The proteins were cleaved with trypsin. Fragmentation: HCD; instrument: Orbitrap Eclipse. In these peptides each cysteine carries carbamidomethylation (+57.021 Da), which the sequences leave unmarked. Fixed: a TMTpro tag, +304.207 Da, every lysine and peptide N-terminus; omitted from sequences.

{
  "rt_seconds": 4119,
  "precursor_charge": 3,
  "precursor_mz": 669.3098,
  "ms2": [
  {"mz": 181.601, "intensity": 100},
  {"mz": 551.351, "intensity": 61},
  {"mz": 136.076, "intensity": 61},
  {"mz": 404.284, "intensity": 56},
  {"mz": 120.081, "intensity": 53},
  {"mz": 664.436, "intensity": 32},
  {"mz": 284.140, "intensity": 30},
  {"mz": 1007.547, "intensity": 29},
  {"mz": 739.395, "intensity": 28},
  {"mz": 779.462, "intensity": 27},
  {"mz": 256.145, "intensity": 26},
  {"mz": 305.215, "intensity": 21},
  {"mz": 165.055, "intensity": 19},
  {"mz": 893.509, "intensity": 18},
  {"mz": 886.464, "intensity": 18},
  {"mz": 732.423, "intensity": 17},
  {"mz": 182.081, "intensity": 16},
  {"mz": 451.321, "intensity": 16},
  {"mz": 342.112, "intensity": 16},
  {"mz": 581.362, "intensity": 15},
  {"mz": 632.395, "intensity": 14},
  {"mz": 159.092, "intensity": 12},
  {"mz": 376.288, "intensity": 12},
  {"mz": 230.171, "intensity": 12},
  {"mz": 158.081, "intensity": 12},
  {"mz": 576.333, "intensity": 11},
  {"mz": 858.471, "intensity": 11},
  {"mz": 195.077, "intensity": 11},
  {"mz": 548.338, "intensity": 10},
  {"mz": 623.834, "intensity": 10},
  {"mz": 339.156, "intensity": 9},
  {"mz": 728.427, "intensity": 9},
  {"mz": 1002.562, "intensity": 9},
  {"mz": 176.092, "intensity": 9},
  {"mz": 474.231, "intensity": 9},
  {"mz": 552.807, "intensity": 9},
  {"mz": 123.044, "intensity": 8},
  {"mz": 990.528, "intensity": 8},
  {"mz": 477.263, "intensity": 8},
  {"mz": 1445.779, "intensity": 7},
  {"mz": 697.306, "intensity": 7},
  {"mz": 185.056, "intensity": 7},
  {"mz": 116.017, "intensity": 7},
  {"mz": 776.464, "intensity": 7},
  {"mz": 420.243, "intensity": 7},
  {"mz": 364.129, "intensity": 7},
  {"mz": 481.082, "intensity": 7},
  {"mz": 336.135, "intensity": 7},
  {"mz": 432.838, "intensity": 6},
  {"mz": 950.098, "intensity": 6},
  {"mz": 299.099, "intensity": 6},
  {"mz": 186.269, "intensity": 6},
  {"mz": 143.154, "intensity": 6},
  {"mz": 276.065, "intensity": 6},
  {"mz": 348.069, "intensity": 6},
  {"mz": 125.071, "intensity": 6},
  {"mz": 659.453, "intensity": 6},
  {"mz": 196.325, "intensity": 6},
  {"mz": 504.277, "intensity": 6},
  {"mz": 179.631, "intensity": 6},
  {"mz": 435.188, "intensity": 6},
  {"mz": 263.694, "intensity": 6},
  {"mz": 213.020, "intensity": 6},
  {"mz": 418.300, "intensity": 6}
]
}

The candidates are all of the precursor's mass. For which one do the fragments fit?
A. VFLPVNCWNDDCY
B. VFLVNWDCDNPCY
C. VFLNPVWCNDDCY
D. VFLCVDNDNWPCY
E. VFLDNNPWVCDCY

Answer: E
Tally of matched b and y ions: 5 for A, 5 for B, 5 for C, 5 for D and 8 for E.

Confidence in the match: 0.99
Matched peaks:
120.081  imm(F)
136.076  imm(Y)
159.092  imm(W)
182.081  y1
305.215  cleaved tag
342.112  y2
376.288  a1
404.284  b1
551.351  b2
664.436  b3
779.462  b4
893.509  b5
990.528  b6-17
1007.547  b6